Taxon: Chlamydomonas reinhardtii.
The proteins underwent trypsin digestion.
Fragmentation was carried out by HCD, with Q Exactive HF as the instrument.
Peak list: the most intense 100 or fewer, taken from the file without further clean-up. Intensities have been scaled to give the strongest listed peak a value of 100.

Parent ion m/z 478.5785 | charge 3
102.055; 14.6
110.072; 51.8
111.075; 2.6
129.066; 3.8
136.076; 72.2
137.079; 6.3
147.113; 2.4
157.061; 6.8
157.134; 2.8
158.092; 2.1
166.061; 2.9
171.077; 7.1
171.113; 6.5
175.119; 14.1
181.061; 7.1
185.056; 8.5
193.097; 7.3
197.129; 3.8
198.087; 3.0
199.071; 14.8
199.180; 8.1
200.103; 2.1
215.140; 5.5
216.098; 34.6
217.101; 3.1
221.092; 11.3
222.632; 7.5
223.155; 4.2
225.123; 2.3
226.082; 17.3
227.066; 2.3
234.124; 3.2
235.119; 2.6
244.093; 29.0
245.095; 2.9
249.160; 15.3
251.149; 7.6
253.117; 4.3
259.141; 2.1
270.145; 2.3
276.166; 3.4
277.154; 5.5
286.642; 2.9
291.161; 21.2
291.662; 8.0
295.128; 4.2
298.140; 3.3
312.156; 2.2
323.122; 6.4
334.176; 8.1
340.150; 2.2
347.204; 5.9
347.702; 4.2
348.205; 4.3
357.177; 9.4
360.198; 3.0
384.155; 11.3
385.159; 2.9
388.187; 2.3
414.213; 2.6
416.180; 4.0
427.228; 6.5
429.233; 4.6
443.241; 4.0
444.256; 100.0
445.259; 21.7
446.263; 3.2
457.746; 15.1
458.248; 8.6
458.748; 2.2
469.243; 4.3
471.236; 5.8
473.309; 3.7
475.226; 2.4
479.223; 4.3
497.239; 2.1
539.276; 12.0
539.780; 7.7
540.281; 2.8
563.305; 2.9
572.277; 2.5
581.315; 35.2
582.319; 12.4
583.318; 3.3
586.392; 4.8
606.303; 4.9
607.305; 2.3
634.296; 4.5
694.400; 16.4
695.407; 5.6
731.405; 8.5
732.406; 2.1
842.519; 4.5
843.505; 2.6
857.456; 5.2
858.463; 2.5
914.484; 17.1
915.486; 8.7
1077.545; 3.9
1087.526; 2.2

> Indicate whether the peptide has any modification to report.
No reportable modification.

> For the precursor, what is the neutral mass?
1432.714 Da. Working: subtract the proton mass 1.00728 from the m/z, then multiply by 3.

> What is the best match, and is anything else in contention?
NELYGYLHPATR
Estimated confidence: confident, 99%

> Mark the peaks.
175.119 is y1, 276.166 is y2, 347.204 is y3, 444.256 is y4, 222.632 is y4(2+), 581.315 is y5, 291.161 is y5(2+), 694.400 is y6, 857.456 is y7, 429.233 is y7(2+), 914.484 is y8, 457.746 is y8(2+), 1077.545 is y9, 539.276 is y9(2+), 244.093 is b2, 357.177 is b3, 1087.526 is b9, 158.092 is y1-NH3, 259.141 is y2-NH3, 427.228 is y4-NH3, 563.305 is y5-H2O, 226.082 is b2-H2O, 227.066 is b2-NH3, 340.150 is b3-NH3, 216.098 is a2, 193.097 is int. YG-CO, 221.092 is int. YG, 223.155 is int. LH-CO, 235.119 is int. HP, 249.160 is int. LY-CO, 251.149 is int. LH, 270.145 is int. PAT, 277.154 is int. LY, 334.176 is int. LYG, 348.205 is int. LHP, 384.155 is int. YGY, 414.213 is int. YLH, 471.236 is int. GYLH, 497.239 is int. LYGY, 102.055 is Imm-E, 110.072 is Imm-H, 136.076 is Imm-Y, 111.075 is Imm-H+i, 137.079 is Imm-Y+i, 217.101 is a2+i, 245.095 is b2+i, 291.662 is y5(2+)+i, 385.159 is int. YGY+i, 445.259 is y4+i, 446.263 is y4+2i, 458.248 is y8(2+)+i, 458.748 is y8(2+)+2i, 539.780 is y9(2+)+i, 540.281 is y9(2+)+2i, 582.319 is y5+i, 583.318 is y5+2i, 695.407 is y6+i, 858.463 is y7+i, 915.486 is y8+i